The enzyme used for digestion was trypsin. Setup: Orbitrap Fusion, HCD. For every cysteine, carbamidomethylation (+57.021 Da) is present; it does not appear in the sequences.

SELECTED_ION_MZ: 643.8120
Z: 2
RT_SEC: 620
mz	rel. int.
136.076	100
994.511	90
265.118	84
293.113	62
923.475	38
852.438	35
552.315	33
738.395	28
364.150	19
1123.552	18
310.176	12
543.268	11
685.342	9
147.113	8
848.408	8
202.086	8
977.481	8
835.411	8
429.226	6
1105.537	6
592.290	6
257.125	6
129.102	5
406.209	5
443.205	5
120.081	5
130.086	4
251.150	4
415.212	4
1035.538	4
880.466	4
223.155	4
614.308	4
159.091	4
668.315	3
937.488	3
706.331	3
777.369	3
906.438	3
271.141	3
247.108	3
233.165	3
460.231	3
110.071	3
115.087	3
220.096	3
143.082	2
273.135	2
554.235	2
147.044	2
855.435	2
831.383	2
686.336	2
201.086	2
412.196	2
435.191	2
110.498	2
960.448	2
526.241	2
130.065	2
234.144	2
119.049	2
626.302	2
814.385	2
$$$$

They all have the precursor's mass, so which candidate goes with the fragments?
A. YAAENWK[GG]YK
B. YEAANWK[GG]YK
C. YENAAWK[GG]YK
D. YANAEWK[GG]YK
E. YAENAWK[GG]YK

Option B.

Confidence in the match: 0.99
Peak annotations:
115.087,internal-AA-CO
129.102,y1-H2O
130.086,y1-NH3
136.076,imm Y
143.082,internal-AA
147.113,y1
159.091,imm W
201.086,internal-EA
257.125,internal-AAN
265.118,a2
293.113,b2
310.176,y2
364.150,b3
406.209,internal-K[GG]Y
429.226,internal-WK[GG]
435.191,b4
443.205,internal-AANW
543.268,internal-NWK[GG]
552.315,y3
592.290,internal-WK[GG]Y
614.308,internal-ANWK[GG]
706.331,internal-NWK[GG]Y
738.395,y4
835.411,y5-NH3
852.438,y5
906.438,y6-NH3
923.475,y6
977.481,y7-NH3
994.511,y7
1105.537,y8-H2O
1123.552,y8